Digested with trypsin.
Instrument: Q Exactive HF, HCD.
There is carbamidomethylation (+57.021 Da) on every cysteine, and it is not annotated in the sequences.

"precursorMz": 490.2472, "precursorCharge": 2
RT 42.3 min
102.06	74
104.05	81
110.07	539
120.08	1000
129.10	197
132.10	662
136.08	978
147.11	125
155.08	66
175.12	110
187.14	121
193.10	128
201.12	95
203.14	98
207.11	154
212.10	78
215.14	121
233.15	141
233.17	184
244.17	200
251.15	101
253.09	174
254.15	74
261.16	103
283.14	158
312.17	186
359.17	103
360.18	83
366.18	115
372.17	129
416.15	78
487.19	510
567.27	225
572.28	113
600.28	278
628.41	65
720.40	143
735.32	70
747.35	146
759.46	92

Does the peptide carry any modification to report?
No, none to report.

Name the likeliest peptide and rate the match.
AYHDIFTI
Conf.: 0.98

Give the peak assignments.
imm(F) at 120.08, imm(Y) at 136.08, y1 at 132.10, imm(H) at 110.07, b4 at 487.19, b5 at 600.28, int HD at 253.09, a2 at 207.11, b6 at 747.35, y2 at 233.15, b3 at 372.17, y2-H2O at 215.14, int HDI at 366.18, a5 at 572.28, int YHD at 416.15

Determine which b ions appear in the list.
b3, b4, b5 and b6.

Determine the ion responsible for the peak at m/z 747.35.
The peak at m/z 747.35 is assigned to b6, which represents the first 6 residues (AYHDIF), charge 1+.